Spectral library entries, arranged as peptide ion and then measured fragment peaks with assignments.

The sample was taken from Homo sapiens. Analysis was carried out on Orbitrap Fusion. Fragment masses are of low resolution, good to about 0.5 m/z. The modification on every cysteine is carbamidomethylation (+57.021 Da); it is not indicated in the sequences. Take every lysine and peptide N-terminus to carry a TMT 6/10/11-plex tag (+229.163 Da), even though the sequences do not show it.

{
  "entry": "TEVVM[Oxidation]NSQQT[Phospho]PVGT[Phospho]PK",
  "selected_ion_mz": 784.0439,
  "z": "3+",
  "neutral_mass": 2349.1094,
  "peaks": {"376.2": [10, "y1"],"405.2": 16,"446.7": 8,"454.2": [36, "y6^2"],"473.3": [100, "y2"],"474.2": [15, "y2 M+1"],"495.8": [15, "y7-H3PO4^2"],"544.6": 18,"551.1": 10,"559.5": 15,"608.7": [14, "y8^2"],"613.4": [17, "y4-H3PO4"],"631.7": [10, "b9^2"],"654.3": [25, "y3"],"658.4": [21, "b4"],"664.5": 16,"673.2": [42, "y9^2 or b10-H3PO4^2"],"674.0": 9,"710.1": 7,"711.3": [67, "y4"],"712.8": 28,"716.4": [8, "y10^2"],"718.8": 66,"721.5": 8,"724.2": 13,"730.0": 13,"735.0": 22,"737.2": 10,"739.7": 33,"757.2": 11,"759.4": 35,"760.7": 46,"763.0": 11,"764.4": 9,"766.0": 7,"767.5": 10,"769.6": 11,"771.3": [24, "b11^2 or b12-H3PO4^2"],"772.1": 30,"797.6": 10,"799.9": [12, "b13-H3PO4^2"],"805.2": 9,"806.2": 17,"809.4": [10, "y6-H3PO4"],"811.7": 9,"820.4": [31, "b12^2"],"832.8": 9,"840.1": 10,"841.6": 10,"846.8": [8, "y12^2"],"847.4": 13,"848.8": [15, "b13^2"],"853.5": 8,"881.7": 16,"890.2": [45, "b14-H3PO4^2"],"907.5": [23, "y6"],"919.4": [15, "b6"],"947.6": 8,"948.9": 16,"1006.5": [11, "b7"],"1088.4": [7, "y7"],"1134.4": [27, "b8"],"1262.5": [20, "b9"],"1345.5": 34}
}
Probability correct: 0.99

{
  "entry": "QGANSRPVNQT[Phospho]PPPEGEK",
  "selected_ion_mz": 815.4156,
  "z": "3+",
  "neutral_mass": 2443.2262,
  "peaks": {"230.1": 10,"330.2": 1,"358.2": 4,"376.2": [5, "y1"],"422.3": [4, "b6^2"],"443.3": [6, "y6^2"],"480.1": 4,"486.2": [2, "b3"],"491.9": [6, "y7^2"],"505.2": [2, "y2"],"506.5": 2,"562.2": [6, "y3"],"563.4": 3,"577.6": 5,"627.4": 5,"641.7": 3,"650.3": 2,"661.1": 2,"669.9": 5,"674.5": 6,"678.0": 2,"683.1": [100, "b11-H3PO4^2"],"691.6": 4,"692.3": 4,"717.8": 3,"731.6": [7, "b12-H3PO4^2"],"766.5": 2,"768.4": 2,"774.3": 2,"777.2": 11,"777.9": 2,"783.0": [83, "parent-H3PO4^3"],"784.1": 3,"788.4": [12, "y5"],"789.1": 40,"809.4": 2,"810.1": 2,"826.4": [4, "b6-NH3"],"827.4": [2, "b6-NH3 M+1"],"828.3": [2, "b14-H3PO4^2"],"885.4": [13, "y6"],"886.3": [8, "y6 M+1"],"982.4": [23, "y7"],"983.4": [17, "y7 M+1"],"984.4": 2,"986.1": 2,"995.2": 7,"1059.5": 2,"1086.7": 4,"1087.6": 4,"1088.4": 2,"1095.2": 5,"1096.2": 14,"1097.0": 8,"1104.8": 2,"1105.7": 6,"1136.6": 2,"1145.6": 1,"1209.5": 3,"1210.4": 3,"1347.5": 1,"1364.6": [3, "b11-H3PO4"],"1365.6": 5,"1366.3": 2}
}
Probability correct: 0.99

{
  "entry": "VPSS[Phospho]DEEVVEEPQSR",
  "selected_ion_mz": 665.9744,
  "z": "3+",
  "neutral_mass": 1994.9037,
  "peaks": {"229.1": 2,"230.2": 1,"241.1": 1,"259.0": 2,"328.1": 1,"329.2": [5, "b1"],"358.1": 5,"376.2": 2,"413.8": 2,"422.7": [7, "y7^2"],"457.1": 2,"469.1": [4, "y4-H2O"],"472.3": [5, "y8^2"],"478.1": [2, "b7-H3PO4^2"],"478.8": 2,"487.2": [44, "y4"],"488.2": [2, "y4 M+1"],"505.2": 2,"513.3": 1,"518.7": 4,"527.4": [18, "b7^2"],"528.1": 2,"536.9": [2, "y9^2"],"538.4": 2,"562.6": 5,"565.2": 3,"567.9": 8,"576.0": 2,"576.7": [100, "b8^2"],"577.8": 3,"578.8": 2,"600.3": 3,"601.5": 3,"607.5": 2,"608.3": 2,"611.3": 2,"612.3": 5,"616.4": [58, "y5"],"617.3": 5,"626.1": 4,"641.4": 9,"642.7": 2,"646.2": 2,"654.1": 3,"656.8": 7,"690.8": [24, "b10^2"],"706.2": [4, "b11-H3PO4^2"],"711.5": 2,"727.3": 2,"731.4": 2,"745.3": [48, "y6"],"746.3": 5,"755.3": [10, "b11^2 or b12-H3PO4^2"],"843.4": 2,"844.3": [25, "y7"],"845.3": [3, "y7 M+1"],"911.5": [2, "b14^2"],"924.3": [3, "b6"],"943.4": [3, "y8"],"1053.3": [19, "b7"],"1054.2": [4, "b7 M+1"],"1152.4": [29, "b8"],"1153.4": [3, "b8 M+1"],"1251.4": [6, "b9"]}
}
Probability correct: 0.85
Competing matches: VPS[Phospho]SDEEVVEEPQSR, 0.10

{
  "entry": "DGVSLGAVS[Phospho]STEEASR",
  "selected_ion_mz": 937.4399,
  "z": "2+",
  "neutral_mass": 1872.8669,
  "peaks": {"158.0": 1,"175.1": [3, "y1"],"230.1": 5,"333.1": [3, "y3"],"339.1": 1,"345.1": [6, "b1"],"402.1": [3, "b2"],"462.1": [3, "y4"],"473.2": [5, "a3"],"501.2": [5, "b3"],"542.9": 1,"570.3": 1,"588.2": [7, "b4"],"673.2": 1,"683.4": 2,"692.3": [1, "y6"],"701.4": [4, "b5"],"758.2": [4, "b6"],"779.4": [3, "y7"],"801.5": 1,"829.5": [5, "b7"],"839.5": 3,"848.3": [4, "y8-H3PO4"],"862.6": 1,"864.3": 1,"866.1": 1,"870.4": 2,"873.3": 4,"879.4": 14,"888.4": [100, "parent-H3PO4^2"],"889.3": 5,"897.4": 13,"928.5": 3,"947.4": [2, "y9-H3PO4"],"997.5": [3, "b9-H3PO4"],"1018.4": [1, "y10-H3PO4"],"1075.4": [6, "y11-H3PO4"],"1093.4": 1,"1185.5": [1, "b11-H3PO4"],"1188.4": [2, "y12-H3PO4"],"1275.5": [8, "y13-H3PO4"],"1314.5": [2, "b12-H3PO4"],"1431.5": [6, "y15-H3PO4"],"1432.5": [1, "y15-H3PO4 M+1"],"1443.6": [1, "b13-H3PO4"],"1546.7": 1,"1601.6": 1,"1603.6": 1,"1617.6": 1,"1618.7": 4,"1619.7": 2,"1620.6": 5,"1621.7": 2}
}
Probability correct: 0.90
Competing matches: DGVSLGAVSS[Phospho]TEEASR, 0.10

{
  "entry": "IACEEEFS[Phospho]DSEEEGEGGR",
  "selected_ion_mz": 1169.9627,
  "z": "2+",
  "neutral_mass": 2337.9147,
  "peaks": {"343.2": [7, "b1"],"414.3": [6, "b2"],"475.1": [17, "y5"],"476.1": 9,"574.3": [6, "b3"],"604.2": [20, "y6"],"703.3": [18, "b4"],"704.3": [8, "b4 M+1"],"733.2": [13, "y7"],"734.2": [8, "y7 M+1"],"804.3": [6, "a5"],"832.4": [22, "b5"],"833.3": [14, "b5 M+1"],"931.3": [10, "y9-H2O"],"949.3": [100, "y9"],"950.3": [77, "y9 M+1"],"951.2": 7,"961.4": [34, "b6"],"962.4": [26, "b6 M+1"],"976.0": 17,"1024.9": 8,"1064.3": [14, "y10"],"1065.3": 14,"1067.0": 6,"1072.4": 6,"1073.3": 17,"1075.9": 14,"1103.3": 8,"1106.4": 8,"1108.4": [13, "b7"],"1109.4": 12,"1112.4": 80,"1130.4": 27,"1133.3": [7, "y11-H3PO4"],"1134.3": 11,"1161.4": 7,"1177.5": [11, "b8-H3PO4"],"1178.5": 11,"1280.4": [15, "y12-H3PO4"],"1281.4": 24,"1292.5": [60, "b9-H3PO4"],"1293.5": 90,"1294.3": 10,"1346.2": 10,"1379.4": [7, "b10-H3PO4"],"1390.4": [14, "b9"],"1391.4": 25,"1392.4": 10,"1410.5": 17,"1426.8": 32,"1427.6": 6,"1509.5": 13,"1521.5": 7,"1538.4": [7, "y14-H3PO4"],"1539.4": 13,"1638.6": 17,"1736.5": 7,"1766.6": [8, "b13-H3PO4"],"1767.6": 21,"1828.6": 8,"1865.5": 6,"1899.5": 21,"1900.4": 6,"1953.7": 13}
}
Probability correct: 0.98